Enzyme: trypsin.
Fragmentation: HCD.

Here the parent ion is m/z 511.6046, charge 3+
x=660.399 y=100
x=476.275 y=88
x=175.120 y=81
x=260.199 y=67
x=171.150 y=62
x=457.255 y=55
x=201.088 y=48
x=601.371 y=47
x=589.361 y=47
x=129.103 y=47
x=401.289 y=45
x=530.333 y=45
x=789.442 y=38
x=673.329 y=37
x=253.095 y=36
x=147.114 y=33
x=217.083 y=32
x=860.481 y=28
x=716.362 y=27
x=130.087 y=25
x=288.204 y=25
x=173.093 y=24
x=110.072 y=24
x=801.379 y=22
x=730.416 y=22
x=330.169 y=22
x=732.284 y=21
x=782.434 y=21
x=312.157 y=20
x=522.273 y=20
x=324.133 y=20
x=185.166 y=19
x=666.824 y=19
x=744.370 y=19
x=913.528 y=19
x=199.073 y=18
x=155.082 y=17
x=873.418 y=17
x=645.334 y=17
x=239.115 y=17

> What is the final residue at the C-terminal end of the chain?
That is lysine (K).

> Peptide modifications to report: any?
No reportable modification.

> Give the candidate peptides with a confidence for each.
RKGDSEAEALSEIK
Certainty: near certain, 99%
Also possible: n/a

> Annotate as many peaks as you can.
147.114 = y1; 260.199 = y2; 476.275 = y4; 589.361 = y5; 660.399 = y6; 789.442 = y7; 860.481 = y8; 457.255 = b4; 673.329 = b6; 744.370 = b7; 873.418 = b8; 129.103 = y1-H2O; 130.087 = y1-NH3; 645.334 = a6; 312.157 = LSE-H2O internal; 330.169 = LSE internal

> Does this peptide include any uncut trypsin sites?
Missed cleavages: 2; C-terminal to R1 and K2.

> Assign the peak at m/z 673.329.
m/z 673.329 represents b6, namely the first 6 residues (RKGDSE), charge 1+.